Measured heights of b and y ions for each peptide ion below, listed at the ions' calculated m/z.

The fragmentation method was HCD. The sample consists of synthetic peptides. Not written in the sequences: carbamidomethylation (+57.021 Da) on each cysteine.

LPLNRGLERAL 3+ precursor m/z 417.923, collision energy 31
569.838|1.00 y10^2+
521.312|0.71 y9^2+
464.770|0.31 y8^2+
658.388|0.05 y6
211.144|0.03 b2
359.240|0.02 y3
488.283|0.02 y4
560.833|0.02 b10^2+
132.102|0.01 y1

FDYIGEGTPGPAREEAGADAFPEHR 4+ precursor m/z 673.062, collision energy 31
903.930|1.00 y17^2+
538.273|0.66 y4
426.166|0.38 b3
263.103|0.35 b2
602.955|0.25 y17^3+
269.640|0.22 y4^2+
312.178|0.17 y2
756.379|0.17 y6
1076.484|0.17 b21^2+
685.342|0.14 y5
855.403|0.14 y16^2+
982.964|0.13 y19^2+
871.406|0.11 y7
1075.996|0.11 y21^2+
175.119|0.10 y1
826.892|0.10 y15^2+
343.174|0.05 y5^2+
441.220|0.05 y3
999.464|0.05 y9
954.453|0.04 y18^2+
378.693|0.03 y6^2+
755.361|0.03 y22^3+
1070.501|0.03 y10
436.206|0.02 y7^2+
500.236|0.02 y9^2+
596.271|0.02 b5
636.638|0.02 y18^3+
717.667|0.02 y21^3+
725.314|0.02 b6
810.370|0.02 b15^2+
1132.538|0.02 y22^2+
471.725|0.01 y8^2+
942.443|0.01 y8
1047.485|0.01 y20^2+

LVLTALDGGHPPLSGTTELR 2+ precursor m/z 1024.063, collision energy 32
1070.584|1.00 y10
977.541|0.19 b10
1321.686|0.14 y13
973.531|0.12 y9
535.796|0.11 y10^2+
1436.713|0.11 y14
213.160|0.09 b2
288.203|0.09 y2
661.347|0.09 y13^2+
917.987|0.09 y18^2+
861.444|0.07 y17^2+
1207.643|0.06 y11
1549.797|0.06 y15
175.119|0.05 y1
498.329|0.05 b5
763.394|0.05 y7
604.325|0.04 y11^2+
676.362|0.04 y6
810.921|0.04 y16^2+
1264.664|0.04 y12
1620.834|0.04 y16
1721.882|0.04 y17
326.244|0.03 b3
427.292|0.03 b4
611.413|0.03 b6
726.440|0.03 b7
775.402|0.03 y15^2+
718.860|0.02 y14^2+
840.483|0.02 b9
967.521|0.02 y19^2+
1074.594|0.02 b11
1759.922|0.02 b18
417.246|0.01 y3
876.479|0.01 y8
1371.763|0.01 b14

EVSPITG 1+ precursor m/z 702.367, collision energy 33
387.224|1.00 y4
474.256|0.28 y5
177.087|0.23 y2
229.118|0.13 b2
290.171|0.13 y3
413.203|0.13 b4
316.150|0.12 b3
526.287|0.05 b5
627.335|0.03 b6

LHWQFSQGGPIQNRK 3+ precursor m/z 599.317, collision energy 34
251.150|1.00 b2
869.495|0.69 y8
545.315|0.44 y4
378.230|0.35 y6^2+
755.452|0.32 y6
773.400|0.29 y13^2+
437.230|0.27 b3
147.113|0.24 y1
565.288|0.24 b4
406.741|0.23 y7^2+
658.399|0.19 y5
1084.586|0.19 y10
680.360|0.18 y12^2+
812.474|0.13 y7
435.251|0.10 y8^2+
616.331|0.08 y11^2+
1231.654|0.08 y11
417.257|0.06 y3
997.554|0.06 y9

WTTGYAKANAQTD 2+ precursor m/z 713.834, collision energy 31
235.092|1.00 y2
1139.533|0.75 y11
288.134|0.65 b2
818.400|0.38 y8
1038.485|0.29 y10
747.363|0.28 y7
1240.580|0.23 y12
134.045|0.16 y1
981.464|0.15 y9
1064.516|0.15 b10
363.151|0.11 y3
1192.575|0.11 b11
993.479|0.08 b9
879.436|0.07 b8
532.762|0.06 b10^2+
609.267|0.06 b5
680.304|0.06 b6
446.203|0.05 b4
389.182|0.03 b3
570.270|0.03 y11^2+
596.791|0.03 b11^2+
620.794|0.03 y12^2+
808.399|0.03 b7
497.243|0.02 b9^2+

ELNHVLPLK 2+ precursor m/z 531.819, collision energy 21
357.250|1.00 y3
410.756|0.61 y7^2+
147.113|0.60 y1
706.388|0.55 b6
470.334|0.35 y4
916.525|0.32 b8
593.304|0.31 b5
569.402|0.25 y5
467.298|0.23 y8^2+
820.504|0.23 y7
402.224|0.15 b7^2+
494.236|0.15 b4
243.134|0.14 b2
260.197|0.08 y2
357.177|0.08 b3
353.734|0.07 y6^2+
458.766|0.03 b8^2+
803.441|0.03 b7
353.698|0.01 b6^2+

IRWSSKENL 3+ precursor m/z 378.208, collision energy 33
630.336|1.00 b5
132.102|0.60 y1
444.240|0.54 b7^2+
270.192|0.44 b2
543.304|0.34 b4
758.431|0.31 b6
501.262|0.22 b8^2+
456.272|0.16 b3
887.473|0.12 b7
590.314|0.07 y5
510.267|0.05 y8^2+

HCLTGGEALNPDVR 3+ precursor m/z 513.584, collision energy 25
826.351|1.00 b8
486.267|0.83 y4
600.310|0.81 y5
755.314|0.58 b7
274.187|0.37 y2
713.394|0.22 y6
243.637|0.19 y4^2+
413.679|0.16 b8^2+
939.435|0.15 b9
378.161|0.12 b7^2+
626.271|0.12 b6
784.431|0.10 y7
300.659|0.07 y5^2+
512.229|0.06 b4
569.250|0.05 b5
1053.478|0.05 b10
298.097|0.04 b2
389.214|0.04 y3
411.181|0.04 b3
175.119|0.03 y1
313.639|0.03 b6^2+
357.201|0.03 y6^2+
470.221|0.03 b9^2+

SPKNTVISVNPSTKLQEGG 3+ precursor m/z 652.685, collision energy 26
916.473|1.00 y9
458.740|0.73 y9^2+
827.462|0.35 b8
627.346|0.34 b6
740.430|0.32 b7
414.235|0.29 b8^2+
1030.516|0.27 y10
515.762|0.19 y10^2+
926.531|0.18 b9
819.421|0.16 y8
1040.573|0.16 b10
732.389|0.13 y7
133.061|0.11 y2
847.975|0.11 b16^2+
520.790|0.10 b10^2+
528.278|0.08 b5
214.119|0.07 b4^2+
314.177|0.07 b6^2+
631.341|0.07 y6
262.103|0.06 y3
370.719|0.06 b7^2+
185.092|0.04 b2
390.162|0.04 y4
912.497|0.04 b17^2+
157.097|0.03 b3^2+
463.769|0.03 b9^2+
1216.617|0.03 y12
313.187|0.02 b3
427.230|0.02 b4
503.246|0.02 y5
565.296|0.02 y11^2+
783.946|0.02 b15^2+
608.812|0.01 y12^2+
727.404|0.01 b14^2+
1129.585|0.01 y11

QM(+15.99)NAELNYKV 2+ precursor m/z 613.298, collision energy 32
246.181|1.00 y2
950.494|0.60 y8
636.372|0.50 y5
523.287|0.47 y4
765.414|0.46 y6
409.245|0.37 y3
836.451|0.29 y7
554.758|0.19 b9^2+
276.101|0.18 b2
590.224|0.15 b5
817.351|0.12 b7
461.181|0.08 b4
1097.530|0.08 y9
118.086|0.06 y1
703.308|0.06 b6
980.414|0.05 b8